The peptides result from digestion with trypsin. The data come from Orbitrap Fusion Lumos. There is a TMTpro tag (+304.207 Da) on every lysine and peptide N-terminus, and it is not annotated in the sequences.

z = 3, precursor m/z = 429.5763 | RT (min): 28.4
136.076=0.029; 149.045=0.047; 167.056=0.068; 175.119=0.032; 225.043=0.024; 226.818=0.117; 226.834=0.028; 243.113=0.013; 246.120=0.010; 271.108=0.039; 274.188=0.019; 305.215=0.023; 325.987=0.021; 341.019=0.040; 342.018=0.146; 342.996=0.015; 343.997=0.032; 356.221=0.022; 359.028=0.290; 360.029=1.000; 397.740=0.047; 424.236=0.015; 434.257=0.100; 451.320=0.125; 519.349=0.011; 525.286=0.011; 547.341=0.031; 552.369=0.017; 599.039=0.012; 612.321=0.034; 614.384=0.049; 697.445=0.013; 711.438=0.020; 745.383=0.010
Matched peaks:
- y1, 175.119
- y2, 274.188
- cleaved tag, 305.215
- b1, 434.257
- a2, 519.349
- y4, 525.286
- b2, 547.341
- y5, 612.321
What it could be:
* ELQSNHVR, probability 90%
PTMs: only the fixed ones
Intensity explained: 10%
Cleavages seen: 6 of 7